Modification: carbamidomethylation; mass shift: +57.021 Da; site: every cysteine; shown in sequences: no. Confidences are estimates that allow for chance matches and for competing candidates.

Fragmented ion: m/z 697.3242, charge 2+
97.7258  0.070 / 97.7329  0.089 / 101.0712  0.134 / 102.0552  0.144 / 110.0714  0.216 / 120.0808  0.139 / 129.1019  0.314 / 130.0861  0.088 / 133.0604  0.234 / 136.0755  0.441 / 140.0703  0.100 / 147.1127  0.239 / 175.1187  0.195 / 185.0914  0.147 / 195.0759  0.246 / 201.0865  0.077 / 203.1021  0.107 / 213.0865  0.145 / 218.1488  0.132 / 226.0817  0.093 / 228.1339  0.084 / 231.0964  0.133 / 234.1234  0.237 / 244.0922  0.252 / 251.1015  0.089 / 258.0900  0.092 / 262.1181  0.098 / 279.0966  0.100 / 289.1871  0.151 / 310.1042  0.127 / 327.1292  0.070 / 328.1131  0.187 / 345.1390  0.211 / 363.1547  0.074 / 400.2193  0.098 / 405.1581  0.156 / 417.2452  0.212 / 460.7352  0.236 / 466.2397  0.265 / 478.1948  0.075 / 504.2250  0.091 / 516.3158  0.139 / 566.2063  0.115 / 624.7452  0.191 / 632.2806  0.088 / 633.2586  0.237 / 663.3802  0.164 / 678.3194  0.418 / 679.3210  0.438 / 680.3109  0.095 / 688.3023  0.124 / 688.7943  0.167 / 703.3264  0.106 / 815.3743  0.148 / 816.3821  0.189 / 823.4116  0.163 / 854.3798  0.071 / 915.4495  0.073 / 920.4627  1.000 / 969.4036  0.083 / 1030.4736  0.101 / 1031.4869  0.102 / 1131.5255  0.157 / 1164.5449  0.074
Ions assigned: 147.1127 y1, 218.1488 y2, 289.1871 y3, 417.2452 y4, 516.3158 y5, 663.3802 y6, 823.4116 y7, 920.4627 y8, 460.7352 y8^2, 231.0964 b2, 129.1019 y1-H2O, 130.0861 y1-NH3, 400.2193 y4-NH3, 1031.4869 y9-NH3, 213.0865 b2-H2O, 328.1131 b3-H2O, 102.0552 a1, 203.1021 a2, 327.1292 internal-TDQ-H2O, 345.1390 internal-TDQ, 405.1581 internal-PCF, 504.2250 internal-PCFV, 632.2806 internal-PCFVQ, 703.3264 internal-PCFVQA, 101.0712 Imm-Q, 120.0808 Imm-F
Likeliest peptide: ETDQPCFVQAAK (very strong)
Calculated mass: 1392.6344 Da
Error: -0.4 ppm
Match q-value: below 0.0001
Source protein: Tripartite motif-containing protein 46 (Trim46, Q7TNM2)
Organism: Mus musculus
Measured neutral mass: 1392.634 Da
Stretches of unproven order: E1-T2, D3-Q4

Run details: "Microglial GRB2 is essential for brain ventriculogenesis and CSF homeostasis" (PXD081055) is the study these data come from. The sample derives from Mus musculus. Experimental condition: material: whole brain; genotype: wild type (Grb2 fl/fl control). enzyme=trypsin. Instrument and fragmentation method: Q Exactive Plus, HCD.